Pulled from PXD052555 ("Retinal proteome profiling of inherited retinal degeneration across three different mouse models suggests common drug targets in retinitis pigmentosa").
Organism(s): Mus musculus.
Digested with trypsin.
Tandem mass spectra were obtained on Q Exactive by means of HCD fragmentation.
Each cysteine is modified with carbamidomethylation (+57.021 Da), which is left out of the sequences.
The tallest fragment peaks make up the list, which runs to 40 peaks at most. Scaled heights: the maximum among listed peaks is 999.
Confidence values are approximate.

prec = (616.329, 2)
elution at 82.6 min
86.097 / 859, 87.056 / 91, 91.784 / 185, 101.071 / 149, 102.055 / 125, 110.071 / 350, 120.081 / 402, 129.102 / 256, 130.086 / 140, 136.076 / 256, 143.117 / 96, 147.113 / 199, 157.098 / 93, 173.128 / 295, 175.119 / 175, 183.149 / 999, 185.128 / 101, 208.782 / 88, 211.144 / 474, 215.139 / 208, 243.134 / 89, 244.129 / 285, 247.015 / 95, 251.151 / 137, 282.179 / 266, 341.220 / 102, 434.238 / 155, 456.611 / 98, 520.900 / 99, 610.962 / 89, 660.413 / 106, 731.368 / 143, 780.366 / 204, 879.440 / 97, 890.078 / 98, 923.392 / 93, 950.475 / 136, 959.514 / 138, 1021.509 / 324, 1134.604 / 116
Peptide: PIAAVMNTWTK (99%)
PTMs: none
Explained intensity: 53%
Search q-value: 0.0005
Protein: Puromycin-sensitive aminopeptidase (Npepps, Q11011)
Species: Mus musculus
Neutral mass: 1230.643 Da
Peak labels:
mz,ion
147.11,y1
434.24,y3
780.37,y6
879.44,y7
950.48,y8
1021.51,y9
1134.60,y10
211.14,b2
282.18,b3
129.10,y1-H2O
130.09,y1-NH3
183.15,a2
185.13,int. IA
86.10,Imm-L/I
87.06,Imm-N